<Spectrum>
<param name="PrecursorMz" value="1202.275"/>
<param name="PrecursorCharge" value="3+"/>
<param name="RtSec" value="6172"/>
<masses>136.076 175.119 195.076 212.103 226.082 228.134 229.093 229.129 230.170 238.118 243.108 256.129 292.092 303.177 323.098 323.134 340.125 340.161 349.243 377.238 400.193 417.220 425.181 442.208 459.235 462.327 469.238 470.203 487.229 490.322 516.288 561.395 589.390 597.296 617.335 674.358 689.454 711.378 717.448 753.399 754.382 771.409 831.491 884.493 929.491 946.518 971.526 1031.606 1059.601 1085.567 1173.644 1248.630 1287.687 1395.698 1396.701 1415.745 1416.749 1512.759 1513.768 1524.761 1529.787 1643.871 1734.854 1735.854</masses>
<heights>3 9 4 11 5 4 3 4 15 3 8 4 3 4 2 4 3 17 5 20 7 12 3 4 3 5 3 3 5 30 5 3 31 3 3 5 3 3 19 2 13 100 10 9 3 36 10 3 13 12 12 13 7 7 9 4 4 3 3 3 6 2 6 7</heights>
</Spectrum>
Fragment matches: y7 at 771.409, b6 at 946.518, b3 at 589.390, b2 at 490.322, b1 at 377.238, b4 at 717.448, int PNQ at 340.161, tag ion at 230.170, b7 at 1059.601, y7-NH3 at 754.382, y11 at 1248.630, b8 at 1173.644, y10 at 1085.567, y3 at 417.220, int NP at 212.103, b5 at 831.491, y9 at 971.526, y8 at 884.493, y1 at 175.119, y12 iso1 at 1396.701, int QN at 243.108, y15 iso1 at 1735.854, b9 at 1287.687, y3-NH3 at 400.193, y12 at 1395.698, y15 at 1734.854, b11 at 1529.787, y6 at 674.358, int PNQF at 487.229, a1 at 349.243, a2 at 462.327, y4 at 516.288, y2 at 303.177, b10 iso1 at 1416.749, b10 at 1415.745, int VQ at 228.134, int PGT at 256.129, a3 at 561.395, int PGT-H2O at 238.118, b11-NH3 iso1 at 1513.768, b11-NH3 at 1512.759, y5 at 617.335, int PGTVNQ at 597.296, a4 at 689.454, b6-NH3 at 929.491, int PGTVN at 469.238, a7 at 1031.606, int FYN at 425.181, int NN at 229.093, Y immonium at 136.076, y7-H2O at 753.399
Match: [+229.1629]-FLVQNDLNNQNINNPNQFYNSLPGTVNQR
Probability correct: 99%
Not ruled out: none
Elemental formula: C154[13C]4H243N46[15N]O50
Bonds covered: 24 of 28
Order taken from the database: I12-N14, P15-Q17

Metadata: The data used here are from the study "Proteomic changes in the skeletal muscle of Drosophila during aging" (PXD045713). The biological material was derived from Drosophila melanogaster. Sample details: run type: fraction series; strain: w1118; material: thorax (skeletal muscle), male; mixed conditions: age 1 week and 8 weeks; fraction: 6. Proteins were subjected to digestion with trypsin. Instrument: Orbitrap Fusion, HCD.